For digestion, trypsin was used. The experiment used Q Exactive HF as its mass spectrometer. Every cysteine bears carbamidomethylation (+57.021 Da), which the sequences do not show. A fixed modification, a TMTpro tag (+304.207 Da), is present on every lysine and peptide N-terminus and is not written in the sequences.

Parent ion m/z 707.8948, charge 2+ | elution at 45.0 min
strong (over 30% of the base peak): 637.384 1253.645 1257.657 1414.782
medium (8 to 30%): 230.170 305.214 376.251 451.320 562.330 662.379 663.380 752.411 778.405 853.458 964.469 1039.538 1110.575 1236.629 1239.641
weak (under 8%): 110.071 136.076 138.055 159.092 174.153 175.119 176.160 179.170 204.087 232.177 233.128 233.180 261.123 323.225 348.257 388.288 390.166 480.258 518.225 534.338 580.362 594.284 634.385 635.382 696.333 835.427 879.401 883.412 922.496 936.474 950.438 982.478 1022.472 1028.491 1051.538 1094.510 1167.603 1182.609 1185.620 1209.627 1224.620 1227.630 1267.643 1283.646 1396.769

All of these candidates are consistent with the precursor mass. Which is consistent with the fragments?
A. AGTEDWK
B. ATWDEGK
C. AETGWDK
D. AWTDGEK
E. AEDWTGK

Candidate D.

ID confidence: almost certain, 99%
Identified fragments:
451.320	y1
580.362	y2
637.384	y3
752.411	y4
853.458	y5
1039.538	y6
376.251	b1
562.330	b2
663.380	b3
778.405	b4
835.427	b5
964.469	b6
348.257	a1
534.338	a2
635.382	a3
936.474	a6
1414.782	prec
159.092	imm(W)
305.214	intact tag